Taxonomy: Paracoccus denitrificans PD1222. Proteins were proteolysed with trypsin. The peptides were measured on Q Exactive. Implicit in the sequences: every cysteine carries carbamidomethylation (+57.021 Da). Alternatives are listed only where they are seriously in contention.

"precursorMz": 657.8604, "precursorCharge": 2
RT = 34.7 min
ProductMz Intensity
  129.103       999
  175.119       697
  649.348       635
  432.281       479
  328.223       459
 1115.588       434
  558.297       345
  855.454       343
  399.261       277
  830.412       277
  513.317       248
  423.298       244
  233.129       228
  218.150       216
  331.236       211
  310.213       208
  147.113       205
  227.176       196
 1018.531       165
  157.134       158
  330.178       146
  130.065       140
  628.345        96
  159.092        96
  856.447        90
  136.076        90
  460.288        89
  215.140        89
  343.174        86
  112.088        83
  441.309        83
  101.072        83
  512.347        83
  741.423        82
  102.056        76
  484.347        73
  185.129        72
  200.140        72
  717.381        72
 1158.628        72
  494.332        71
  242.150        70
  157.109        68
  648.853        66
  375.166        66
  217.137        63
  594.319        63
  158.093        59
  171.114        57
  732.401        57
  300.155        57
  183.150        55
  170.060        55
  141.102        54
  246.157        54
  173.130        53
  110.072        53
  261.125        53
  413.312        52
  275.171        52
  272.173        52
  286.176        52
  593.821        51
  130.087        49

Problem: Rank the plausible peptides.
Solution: KAPYNIDQPIR 0.99

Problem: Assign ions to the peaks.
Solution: immonium Q (101.072), immonium R-NH3 (112.088), immonium Y (136.076), y1-H2O (157.109), y1-NH3 (158.093), y1 (175.119), b2 (200.140), PYN internal (375.166), y4 (513.317), y9 2+ (558.297), y10 2+ (593.821), y10 2+ 13C (594.319), y5 (628.345), precursor-H2O 2+ (648.853), precursor-NH3 2+ (649.348), y6 (741.423), y8 (1018.531), y9 (1115.588)